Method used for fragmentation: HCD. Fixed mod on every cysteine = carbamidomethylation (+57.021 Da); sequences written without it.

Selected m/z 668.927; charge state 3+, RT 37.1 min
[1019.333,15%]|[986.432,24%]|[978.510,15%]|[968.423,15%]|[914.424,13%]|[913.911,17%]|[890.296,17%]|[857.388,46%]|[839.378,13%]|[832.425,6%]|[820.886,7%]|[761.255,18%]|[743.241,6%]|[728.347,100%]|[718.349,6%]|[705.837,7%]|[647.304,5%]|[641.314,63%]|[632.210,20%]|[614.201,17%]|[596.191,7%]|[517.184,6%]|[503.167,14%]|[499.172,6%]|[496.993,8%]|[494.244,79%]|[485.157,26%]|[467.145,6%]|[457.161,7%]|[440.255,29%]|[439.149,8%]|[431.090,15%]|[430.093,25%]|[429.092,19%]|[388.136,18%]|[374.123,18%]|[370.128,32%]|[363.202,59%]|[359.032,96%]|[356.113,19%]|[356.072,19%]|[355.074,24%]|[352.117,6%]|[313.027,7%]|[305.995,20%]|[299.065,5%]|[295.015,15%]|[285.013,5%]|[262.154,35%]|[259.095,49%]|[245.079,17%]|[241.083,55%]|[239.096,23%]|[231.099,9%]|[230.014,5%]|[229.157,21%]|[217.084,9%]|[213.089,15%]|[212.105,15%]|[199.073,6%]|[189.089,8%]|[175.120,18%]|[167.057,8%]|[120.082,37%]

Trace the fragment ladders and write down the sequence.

Neutral precursor mass: 2003.759 Da, from m/z 668.927 at charge 3+.

y series, read from the C-terminus, starting from water plus a proton (19.018):
y1 175.120: +156.102 = R
y2 262.154: +87.034 = S
y3 363.202: +101.048 = T
y4 494.244: +131.042 = M
y5 641.314: +147.070 = F
y6 728.347: +87.033 = S
y7 857.388: +129.041 = E
y8 986.432: +129.044 = E
Difference between MH+ and the last y ion: 1018.33 = residues left unassigned

The b ladder begins at 1.007 (a proton) and is read from the N-terminus:
b2 259.095: +258.088 = maybe E + E
b3 388.136: +129.041 = E
b4 503.167: +115.031 = D
b5 632.210: +129.043 = E
b6 761.255: +129.045 = E
b7 890.296: +129.041 = E
b8 1019.333: +129.037 = E

Combined: [258.088 Da]EDEEEEEESFMTSR. These steps give only the mass of each gap.

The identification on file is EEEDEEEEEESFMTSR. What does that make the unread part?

258.088 = EE (calculated 258.085)
Whole peptide: calculated 2003.743 Da, measured 2003.759.

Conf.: secure, 99%
Fragment matches: 728.35 is y6, 494.24 is y4, 641.31 is y5, 363.20 is y3, 241.08 is b2-H2O, 259.10 is b2, 857.39 is y7, 120.08 is F immonium, 262.15 is y2, 370.13 is b3-H2O, 485.16 is b4-H2O, 986.43 is y8, 632.21 is b5, 356.11 is EED-H2O internal, 175.12 is y1, 388.14 is b3, 374.12 is EED internal, 761.26 is b6, 245.08 is ED internal, 614.20 is b5-H2O, 890.30 is b7, 1019.33 is b8, 968.42 is y8-H2O, 503.17 is b4, 839.38 is y7-H2O, 231.10 is a2, 217.08 is ES internal, 189.09 is TS internal, 743.24 is b6-H2O, 517.18 is EEEE internal, 199.07 is ES-H2O internal